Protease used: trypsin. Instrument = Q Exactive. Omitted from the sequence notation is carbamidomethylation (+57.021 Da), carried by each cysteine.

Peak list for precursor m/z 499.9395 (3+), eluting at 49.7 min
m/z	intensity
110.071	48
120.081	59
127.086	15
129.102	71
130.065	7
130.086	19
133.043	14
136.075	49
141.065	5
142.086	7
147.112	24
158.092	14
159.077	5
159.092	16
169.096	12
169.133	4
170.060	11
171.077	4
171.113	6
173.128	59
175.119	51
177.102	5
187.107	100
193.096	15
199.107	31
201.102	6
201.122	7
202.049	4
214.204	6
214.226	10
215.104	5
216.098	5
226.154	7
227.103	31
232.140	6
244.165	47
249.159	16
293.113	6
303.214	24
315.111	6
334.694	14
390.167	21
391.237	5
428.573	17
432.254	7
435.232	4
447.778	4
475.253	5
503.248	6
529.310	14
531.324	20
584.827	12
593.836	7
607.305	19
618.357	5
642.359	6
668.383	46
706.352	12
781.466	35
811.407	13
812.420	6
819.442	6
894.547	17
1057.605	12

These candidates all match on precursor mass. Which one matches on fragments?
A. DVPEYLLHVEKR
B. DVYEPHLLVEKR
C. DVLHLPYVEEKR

A.

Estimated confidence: 99%
Marked peaks: 110.071 imm H | 136.075 imm Y | 158.092 y(1)-NH3 | 175.119 y(1) | 187.107 a(2) | 199.107 internal PE-CO | 215.104 b(2) | 227.103 internal PE | 293.113 internal EY | 303.214 y(2) | 334.694 y(5)²⁺ | 390.167 internal PEY | 391.237 y(6)²⁺ | 428.573 y(10)³⁺ | 432.254 y(3) | 447.778 y(7)²⁺ | 503.248 internal PEYL | 529.310 y(8)²⁺ | 531.324 y(4) | 584.827 y(9)-H2O²⁺ | 593.836 y(9)²⁺ | 642.359 y(10)²⁺ | 668.383 y(5) | 781.466 y(6) | 812.420 b(7)-H2O | 894.547 y(7) | 1057.605 y(8)